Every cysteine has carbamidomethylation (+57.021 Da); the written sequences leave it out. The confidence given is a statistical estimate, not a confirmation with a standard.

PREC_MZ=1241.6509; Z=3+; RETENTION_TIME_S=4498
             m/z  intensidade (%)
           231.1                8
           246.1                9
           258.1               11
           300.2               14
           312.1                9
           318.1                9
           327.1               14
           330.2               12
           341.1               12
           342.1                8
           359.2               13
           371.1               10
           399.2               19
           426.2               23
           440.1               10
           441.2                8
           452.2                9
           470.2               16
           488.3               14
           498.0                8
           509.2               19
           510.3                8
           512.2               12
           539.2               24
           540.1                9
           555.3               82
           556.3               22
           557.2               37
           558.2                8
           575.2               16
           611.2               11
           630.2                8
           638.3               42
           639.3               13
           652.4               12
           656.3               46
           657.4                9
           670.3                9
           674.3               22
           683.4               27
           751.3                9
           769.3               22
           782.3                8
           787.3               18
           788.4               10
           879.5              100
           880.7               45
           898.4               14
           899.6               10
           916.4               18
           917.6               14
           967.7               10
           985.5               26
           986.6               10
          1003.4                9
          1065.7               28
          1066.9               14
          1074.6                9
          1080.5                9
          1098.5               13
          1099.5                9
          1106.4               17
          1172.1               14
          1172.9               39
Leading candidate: SAVTESVLESIISPVTM(ox)SEFLEEYWPVKPLVAR
Posterior probability: 90%
Mods: oxidation on M17
Error: +3.9 ppm
Intensity explained: 58%
Bonds covered: 13 of 32
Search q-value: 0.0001
Protein match: Uncharacterized protein YxbC (yxbC, P46327)
Residues: 2-34
Measured neutral mass: 3721.931 Da
Fragment annotation: 246.1 y2 | 258.1 b3 | 327.1 y3-H2O | 341.1 b4-H2O | 359.2 b4 | 470.2 b5-H2O | 488.3 b5 | 555.3 y5 | 556.3 y5 isotope | 557.2 b6-H2O | 558.2 b6-H2O isotope | 575.2 b6 | 656.3 b7-H2O | 657.4 b7-H2O isotope | 674.3 b7 | 683.4 y6 | 769.3 b8-H2O | 787.3 b8 | 788.4 b8 isotope | 879.5 y8 | 880.7 y8 isotope | 916.4 b9 | 985.5 b10-H2O | 986.6 b10-H2O isotope | 1003.4 b10 | 1065.7 y9 | 1098.5 b11-H2O | 1099.5 b11-H2O isotope

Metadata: The origin of the sample is Bacillus subtilis subsp. subtilis NCIB 3610 = ATCC 6051 = DSM 10. Digested with trypsin. The peptide ions were fragmented by HCD. Fragment m/z values are accurate only to about 0.5.